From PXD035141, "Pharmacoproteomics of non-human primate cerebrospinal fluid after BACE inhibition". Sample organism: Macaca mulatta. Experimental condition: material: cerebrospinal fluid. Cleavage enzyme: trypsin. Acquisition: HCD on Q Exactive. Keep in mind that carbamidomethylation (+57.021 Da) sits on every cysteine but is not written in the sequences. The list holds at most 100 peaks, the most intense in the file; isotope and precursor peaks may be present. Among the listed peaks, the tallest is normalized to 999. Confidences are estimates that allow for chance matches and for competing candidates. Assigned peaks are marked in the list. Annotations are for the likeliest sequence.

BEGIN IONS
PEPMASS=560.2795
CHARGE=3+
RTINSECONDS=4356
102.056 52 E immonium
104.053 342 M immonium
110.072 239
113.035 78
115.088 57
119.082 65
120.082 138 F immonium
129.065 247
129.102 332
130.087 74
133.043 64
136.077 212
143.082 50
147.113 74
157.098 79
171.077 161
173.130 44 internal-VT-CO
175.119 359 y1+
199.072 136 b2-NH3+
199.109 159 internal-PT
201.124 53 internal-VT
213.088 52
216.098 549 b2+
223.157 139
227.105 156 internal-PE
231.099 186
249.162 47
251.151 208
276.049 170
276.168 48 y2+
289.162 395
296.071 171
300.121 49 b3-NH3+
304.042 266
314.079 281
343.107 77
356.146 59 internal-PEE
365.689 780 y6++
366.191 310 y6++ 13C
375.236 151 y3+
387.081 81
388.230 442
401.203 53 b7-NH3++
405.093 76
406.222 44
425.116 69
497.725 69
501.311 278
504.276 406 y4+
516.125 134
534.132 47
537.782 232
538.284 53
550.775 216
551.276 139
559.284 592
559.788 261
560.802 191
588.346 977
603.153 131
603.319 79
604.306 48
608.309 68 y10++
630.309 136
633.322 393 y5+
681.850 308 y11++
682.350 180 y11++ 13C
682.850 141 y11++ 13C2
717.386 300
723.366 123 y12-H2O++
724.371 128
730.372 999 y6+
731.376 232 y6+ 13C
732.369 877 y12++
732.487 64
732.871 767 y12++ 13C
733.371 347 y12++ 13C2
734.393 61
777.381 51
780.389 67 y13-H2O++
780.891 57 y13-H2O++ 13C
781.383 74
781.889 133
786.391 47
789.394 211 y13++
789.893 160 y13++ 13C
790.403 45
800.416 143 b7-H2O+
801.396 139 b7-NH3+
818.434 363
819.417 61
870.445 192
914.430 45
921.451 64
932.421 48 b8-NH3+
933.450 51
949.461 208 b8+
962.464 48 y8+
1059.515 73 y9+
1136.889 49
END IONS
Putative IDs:
#1 TNTFRPTMPEEVTR, 0.99
Modified residues: none | Chemical formula: C71H115N21O24S | Theoretical neutral mass: 1677.8145 Da | Error: +1.3 ppm | Cleavages seen: 12 of 13 | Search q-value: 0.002 | From protein: Autotaxin (ENPP2, F6YGP1) | Organism: Macaca mulatta | Precursor neutral mass: 1677.817 Da | Residues whose order the peaks leave open: T7-M8